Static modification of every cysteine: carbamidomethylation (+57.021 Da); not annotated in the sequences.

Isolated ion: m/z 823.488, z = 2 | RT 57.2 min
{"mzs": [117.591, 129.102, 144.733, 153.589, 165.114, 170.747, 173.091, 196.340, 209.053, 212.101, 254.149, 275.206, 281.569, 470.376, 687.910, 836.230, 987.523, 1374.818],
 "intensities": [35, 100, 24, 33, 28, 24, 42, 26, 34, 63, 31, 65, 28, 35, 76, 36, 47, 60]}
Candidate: ATVPNINHVLQALKK, 60%
Peaks accounted for: 129.102 y(1)-H2O, 173.091 b(2), 254.149 b(3)-H2O, 275.206 y(2), 687.910 y(12) 2+, 1374.818 y(12)

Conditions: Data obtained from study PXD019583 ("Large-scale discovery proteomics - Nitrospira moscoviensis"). Sample from Nitrospira moscoviensis. Experimental condition: run type: fraction series; strain: M-1; genome: NZ_CP011801.1; material: cells; medium: NOB mineral salts medium with nitrite; setting: membrane bioreactor, steady state; extract: soluble protein fraction, high pH reversed-phase fractionated; fraction: high pH fraction 8. Protease: trypsin. Measured on Q Exactive.